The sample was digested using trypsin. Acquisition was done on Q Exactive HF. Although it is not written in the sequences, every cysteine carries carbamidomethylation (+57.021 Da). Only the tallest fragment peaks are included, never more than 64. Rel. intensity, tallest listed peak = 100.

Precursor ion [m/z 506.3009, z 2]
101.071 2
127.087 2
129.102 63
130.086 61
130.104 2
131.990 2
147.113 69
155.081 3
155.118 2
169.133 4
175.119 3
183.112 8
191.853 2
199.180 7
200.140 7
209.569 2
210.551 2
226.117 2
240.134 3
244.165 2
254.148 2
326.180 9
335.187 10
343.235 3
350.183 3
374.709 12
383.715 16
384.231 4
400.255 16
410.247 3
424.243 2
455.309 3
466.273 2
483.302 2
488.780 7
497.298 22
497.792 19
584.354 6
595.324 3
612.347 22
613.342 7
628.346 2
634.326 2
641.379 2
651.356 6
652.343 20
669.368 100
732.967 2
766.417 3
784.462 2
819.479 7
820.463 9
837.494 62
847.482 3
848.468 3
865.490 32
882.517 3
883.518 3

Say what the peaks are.
101.07 [a1]; 127.09 [internal GP-CO]; 129.10 [y1-H2O]; 130.09 [y1-NH3]; 130.10 [y1-H2O isotope]; 147.11 [y1]; 155.08 [internal GP]; 200.14 [a2]; 254.15 [internal GPV]; 326.18 [b6-H2O++]; 335.19 [b6++]; 343.24 [y3]; 374.71 [b7-H2O++]; 383.72 [b7++]; 384.23 [b3]; 400.26 [y4]; 424.24 [b8-H2O++]; 455.31 [a4]; 466.27 [b4-NH3]; 483.30 [b4]; 497.30 [parent-H2O++]; 497.79 [parent-NH3++]; 584.35 [a5]; 595.32 [b5-NH3]; 612.35 [b5]; 651.36 [b6-H2O]; 652.34 [b6-NH3]; 669.37 [b6]; 766.42 [b7]; 784.46 [y7]; 837.49 [a8]; 847.48 [b8-H2O]; 848.47 [b8-NH3]; 865.49 [b8]

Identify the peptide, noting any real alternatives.
QVRVEGPVK
Estimated confidence: near certain, 99%
Other candidates: none found

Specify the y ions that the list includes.
y1, y3, y4 and y7.

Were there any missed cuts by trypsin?
Number missed: 1, directly after R3.

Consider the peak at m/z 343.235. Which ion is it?
The m/z 343.235 peak is y3, meaning the last 3 residues (PVK), charge 1+.

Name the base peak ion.
The ion b6 accounts for m/z 669.368: the first 6 residues (QVRVEG), charge 1+.